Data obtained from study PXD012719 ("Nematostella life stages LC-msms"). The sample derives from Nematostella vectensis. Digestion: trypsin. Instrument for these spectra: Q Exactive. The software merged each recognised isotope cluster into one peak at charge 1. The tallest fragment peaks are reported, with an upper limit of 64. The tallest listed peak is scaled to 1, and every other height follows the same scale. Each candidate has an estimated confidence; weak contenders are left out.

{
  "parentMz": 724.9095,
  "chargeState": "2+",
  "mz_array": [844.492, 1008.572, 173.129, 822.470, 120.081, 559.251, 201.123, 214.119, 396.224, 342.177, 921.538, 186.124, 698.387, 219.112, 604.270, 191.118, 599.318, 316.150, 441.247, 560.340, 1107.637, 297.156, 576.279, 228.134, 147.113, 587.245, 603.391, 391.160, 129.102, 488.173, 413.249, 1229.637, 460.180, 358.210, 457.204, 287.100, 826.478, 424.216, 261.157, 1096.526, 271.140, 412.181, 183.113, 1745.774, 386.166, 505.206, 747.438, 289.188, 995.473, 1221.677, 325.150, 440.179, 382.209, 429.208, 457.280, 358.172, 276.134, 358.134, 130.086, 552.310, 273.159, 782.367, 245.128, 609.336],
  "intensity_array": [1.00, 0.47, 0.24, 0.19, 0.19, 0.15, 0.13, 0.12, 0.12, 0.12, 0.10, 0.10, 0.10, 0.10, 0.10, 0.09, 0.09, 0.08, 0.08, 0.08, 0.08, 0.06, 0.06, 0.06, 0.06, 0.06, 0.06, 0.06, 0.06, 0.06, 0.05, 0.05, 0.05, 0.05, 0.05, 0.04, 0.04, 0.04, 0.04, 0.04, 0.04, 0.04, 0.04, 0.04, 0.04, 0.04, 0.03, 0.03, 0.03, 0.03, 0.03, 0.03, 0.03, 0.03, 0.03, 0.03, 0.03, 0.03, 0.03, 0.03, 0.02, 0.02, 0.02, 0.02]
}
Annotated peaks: 147.11 is y1; 289.19 is y3; 560.34 is y6; 822.47 is y8; 921.54 is y9; 1008.57 is y10; 1107.64 is y11; 1221.68 is y12; 228.13 is b3; 342.18 is b4; 441.25 is b5; 129.10 is y1-H2O; 130.09 is y1-NH3; 201.12 is y2-NH3; 325.15 is b4-NH3; 424.22 is b5-NH3; 609.34 is b7-H2O; 413.25 is a5; 271.14 is int(GVN)
Top hit: AGVNVSVVYGTLAAK (0.99)
Formula: C65H109N17O20
Calculated monoisotopic mass: 1447.8035 Da
Mass error: +0.7 ppm
Share of listed intensity explained: 31%
Bond coverage: 8 of 14
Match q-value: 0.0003
Source protein: coproporphyrinogen oxidase (NEMVEDRAFT_v1g229388, A7S4S5)
Position in protein: 72-86
Precursor neutral mass: 1447.804 Da
Residues whose order the peaks leave open: A1-V3, V8-Y9, G10-L12